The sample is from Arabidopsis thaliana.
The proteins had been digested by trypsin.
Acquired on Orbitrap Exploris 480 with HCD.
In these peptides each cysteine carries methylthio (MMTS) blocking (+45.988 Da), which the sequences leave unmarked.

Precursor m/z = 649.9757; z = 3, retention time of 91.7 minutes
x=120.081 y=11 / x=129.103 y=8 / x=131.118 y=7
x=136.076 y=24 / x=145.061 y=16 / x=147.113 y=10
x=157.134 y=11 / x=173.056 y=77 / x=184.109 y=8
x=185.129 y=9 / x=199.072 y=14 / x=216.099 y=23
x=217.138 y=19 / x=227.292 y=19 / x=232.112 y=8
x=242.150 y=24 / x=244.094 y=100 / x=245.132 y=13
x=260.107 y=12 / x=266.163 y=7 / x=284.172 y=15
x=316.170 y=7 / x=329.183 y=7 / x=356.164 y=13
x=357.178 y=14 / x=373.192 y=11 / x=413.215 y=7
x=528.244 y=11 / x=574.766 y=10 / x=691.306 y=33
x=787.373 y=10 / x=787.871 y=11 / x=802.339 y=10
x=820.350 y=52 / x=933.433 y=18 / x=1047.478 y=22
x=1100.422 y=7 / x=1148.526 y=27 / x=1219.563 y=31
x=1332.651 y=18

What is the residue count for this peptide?
The peptide has 17 residues.

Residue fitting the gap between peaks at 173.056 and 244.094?
Here the gap is 71.038, a match for alanine (A) with its residue mass of 71.037.

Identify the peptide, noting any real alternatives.
DGALQMLATNIEYDEHK
Confidence: secure
Runners-up: -

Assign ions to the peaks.
- 147.113: y1 +K
- 284.172: y2 +H
- 413.215: y3 +E
- 528.244: y4 +D
- 691.306: y5 +Y
- 820.350: y6 +E
- 933.433: y7 +I
- 1047.478: y8 +N
- 1148.526: y9 +T
- 574.766: y9++
- 1219.563: y10 +A
- 1332.651: y11 +L
- 173.056: b2 +DG
- 244.094: b3 +A
- 357.178: b4 +L
- 129.103: y1-H2O
- 266.163: y2-H2O
- 802.339: y6-H2O
- 787.373: y13-H2O++
- 787.871: y13-NH3++
- 145.061: a2
- 216.099: a3
- 329.183: a4
- 157.134: internal AL-CO
- 185.129: internal AL
- 217.138: internal ML-CO
- 232.112: internal QM-CO
- 242.150: internal LQ
- 245.132: internal ML
- 260.107: internal QM
- 316.170: internal MLA
- 373.192: internal LQM
- 136.076: imm. Y

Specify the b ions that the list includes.
b2, b3 and b4.